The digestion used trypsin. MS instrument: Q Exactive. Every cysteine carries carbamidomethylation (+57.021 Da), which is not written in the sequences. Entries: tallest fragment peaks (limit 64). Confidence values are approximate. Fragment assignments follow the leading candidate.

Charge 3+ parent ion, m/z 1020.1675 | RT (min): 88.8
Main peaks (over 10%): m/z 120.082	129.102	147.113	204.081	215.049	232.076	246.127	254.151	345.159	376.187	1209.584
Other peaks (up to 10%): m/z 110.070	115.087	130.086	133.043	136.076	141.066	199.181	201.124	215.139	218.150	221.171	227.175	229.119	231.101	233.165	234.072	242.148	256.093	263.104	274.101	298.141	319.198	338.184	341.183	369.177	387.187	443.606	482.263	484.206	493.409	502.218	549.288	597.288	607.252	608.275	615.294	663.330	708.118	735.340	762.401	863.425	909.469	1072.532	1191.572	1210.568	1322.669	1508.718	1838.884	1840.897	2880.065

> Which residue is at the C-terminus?
Lysine, written K.

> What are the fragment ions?
147.113 y1+, 218.150 y2+, 319.198 y3+, 549.288 y5+, 663.330 y6+, 762.401 y7+, 909.469 y8+, 1072.532 y9+, 1209.584 y10+, 1322.669 y11+, 232.076 b2+, 345.159 b3+, 607.252 b5+, 129.102 y1-H2O+, 130.086 y1-NH3+, 201.124 y2-NH3+, 1191.572 y10-H2O+, 204.081 a2+, 199.181 LI-CO internal, 215.139 TL internal, 227.175 LI internal, 229.119 DL internal, 256.093 DGT-H2O internal, 263.104 FD internal, 274.101 DGT internal, 338.184 SIH internal, 376.187 IFD internal, 387.187 LDGT internal, 110.070 imm(H), 120.082 imm(F), 133.043 imm(C(cam)), 136.076 imm(Y)

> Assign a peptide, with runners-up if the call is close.
ACIFDLDGTLIDSLDSIHYFVNTETAK
Assignment confidence: confident
Competing matches: none found

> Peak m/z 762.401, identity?
The signal at m/z 762.401 corresponds to y7+, namely the last 7 residues (VNTETAK), charge 1+.

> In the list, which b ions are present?
b2, b3 and b5.